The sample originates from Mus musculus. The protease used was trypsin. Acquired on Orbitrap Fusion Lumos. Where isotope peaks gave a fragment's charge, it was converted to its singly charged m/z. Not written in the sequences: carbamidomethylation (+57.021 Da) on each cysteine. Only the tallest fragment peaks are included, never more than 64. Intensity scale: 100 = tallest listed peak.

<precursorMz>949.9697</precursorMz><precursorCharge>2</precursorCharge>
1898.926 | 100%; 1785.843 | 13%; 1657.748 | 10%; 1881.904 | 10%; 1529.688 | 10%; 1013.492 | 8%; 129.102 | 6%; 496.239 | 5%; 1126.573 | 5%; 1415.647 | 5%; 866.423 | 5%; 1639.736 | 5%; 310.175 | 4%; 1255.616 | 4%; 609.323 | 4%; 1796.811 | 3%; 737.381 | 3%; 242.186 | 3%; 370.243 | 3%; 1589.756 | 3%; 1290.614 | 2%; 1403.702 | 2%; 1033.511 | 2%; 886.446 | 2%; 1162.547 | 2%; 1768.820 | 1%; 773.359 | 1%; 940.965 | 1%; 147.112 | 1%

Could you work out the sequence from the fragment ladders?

Precursor (2+) at m/z 949.9697: neutral mass 1897.925 Da.

The y series goes from the C-terminus, and its starting value is water plus a proton (19.018):
y1 147.112: +128.094 = K
y2 310.175: +163.063 = Y
y 496.239: +186.064 = a gap consistent with W, or A + D, or E + G
y 609.323: +113.084 = L/I
y 737.381: +128.058 = Q
y 866.423: +129.042 = E
y 1013.492: +147.069 = F
y 1126.573: +113.081 = L/I
y 1255.616: +129.043 = E
y 1415.647: +160.031 = C(+57.02)
y 1529.688: +114.041 = N
y 1657.748: +128.060 = Q
y 1785.843: +128.095 = K
MH+ exceeds the last y ion by 113.09, corresponding to L/I

The b series goes from the N-terminus, and its starting value is a proton (1.007):
b2 242.186: +241.179 = a gap consistent with K + L/I
b3 370.243: +128.057 = Q
b 773.359: +403.116 = a gap (residues unknown)
b 886.446: +113.087 = L/I
b 1033.511: +147.065 = F
b 1162.547: +129.036 = E
b 1290.614: +128.067 = Q
b 1403.702: +113.088 = L/I
b 1589.756: +186.054 = a gap consistent with A + D, or E + G
From the final b ion to the whole peptide (MH+ minus water): 291.17 = a gap consistent with K + Y

What the steps support is LKQNCELFEQL(186.054 Da)YK; they leave the rest open. Mass does not tell L from I, so L stands for either.

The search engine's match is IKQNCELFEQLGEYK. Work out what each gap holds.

186.054 = GE (calculated 186.064)
Peptide mass: 1897.924 Da (calculated).

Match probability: 0.99
Interpreted peaks:
  147.112 y(1) +K
  310.175 y(2) +Y
  496.239 y(4) +GE
  609.323 y(5) +L
  737.381 y(6) +Q
  866.423 y(7) +E
  1013.492 y(8) +F
  1126.573 y(9) +L
  1255.616 y(10) +E
  1415.647 y(11) +C
  1529.688 y(12) +N
  1657.748 y(13) +Q
  1785.843 y(14) +K
  242.186 b(2) +IK
  370.243 b(3) +Q
  773.359 b(6) +NCE
  886.446 b(7) +L
  1033.511 b(8) +F
  1162.547 b(9) +E
  1290.614 b(10) +Q
  1403.702 b(11) +L
  1589.756 b(13) +GE
  129.102 y(1)-18
  1639.736 y(13)-18
  1768.820 y(14)-17
  940.965 prec-18^2
  1898.926 prec